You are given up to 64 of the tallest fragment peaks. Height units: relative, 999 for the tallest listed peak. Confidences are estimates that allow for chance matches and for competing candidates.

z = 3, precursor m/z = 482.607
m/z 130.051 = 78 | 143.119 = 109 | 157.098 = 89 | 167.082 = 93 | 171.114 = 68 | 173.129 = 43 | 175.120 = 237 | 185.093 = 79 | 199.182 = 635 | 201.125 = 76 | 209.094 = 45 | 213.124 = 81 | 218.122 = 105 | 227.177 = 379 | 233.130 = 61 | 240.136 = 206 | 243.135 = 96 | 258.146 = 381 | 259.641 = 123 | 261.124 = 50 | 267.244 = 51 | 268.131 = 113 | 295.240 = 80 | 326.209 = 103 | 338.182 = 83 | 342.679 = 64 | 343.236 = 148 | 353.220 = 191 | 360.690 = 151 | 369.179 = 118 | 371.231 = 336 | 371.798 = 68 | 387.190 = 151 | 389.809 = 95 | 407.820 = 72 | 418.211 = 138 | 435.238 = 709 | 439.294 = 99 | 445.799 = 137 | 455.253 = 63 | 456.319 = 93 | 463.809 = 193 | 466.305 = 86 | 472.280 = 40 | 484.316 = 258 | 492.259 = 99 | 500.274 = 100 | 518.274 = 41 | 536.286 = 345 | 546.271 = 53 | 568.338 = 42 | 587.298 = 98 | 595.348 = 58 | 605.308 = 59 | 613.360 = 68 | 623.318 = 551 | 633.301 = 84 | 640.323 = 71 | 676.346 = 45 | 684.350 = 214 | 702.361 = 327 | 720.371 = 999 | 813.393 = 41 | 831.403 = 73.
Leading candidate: ILISGLEPSTPYR
Reliability: 99%
PTMs: none
Molecular formula: C66H108N16O20
Backbone bonds with an ion: 8 of 12
Neutral mass: 1444.799 Da
Order not shown by the fragments: I3-G5, L6-E7
Explained peaks:
- int. GL-CO, 143.119
- int. PS-CO, 157.098
- int. PS-H2O, 167.082
- int. GL, 171.114
- int. IS-CO, 173.129
- y1, 175.120
- int. PS, 185.093
- a2, 199.182
- int. IS, 201.125
- y3 2+, 218.122
- b2, 227.177
- int. PY-CO, 233.130
- int. ISG-H2O, 240.136
- int. LE, 243.135
- int. ISG, 258.146
- y4-H2O 2+, 259.641
- int. PY, 261.124
- y2, 338.182
- y6 2+, 360.690
- int. LISG, 371.231
- int. SGLE, 387.190
- y3-NH3, 418.211
- y3, 435.238
- a5, 456.319
- b5-H2O, 466.305
- b5, 484.316
- y4-H2O, 518.274
- y4, 536.286
- y5-H2O, 605.308
- y5, 623.318
- y6-H2O, 702.361
- y6, 720.371
- y7-H2O, 831.403

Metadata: The material is from Homo sapiens. The peptides come from proteins digested with trypsin. Acquired with HCD fragmentation.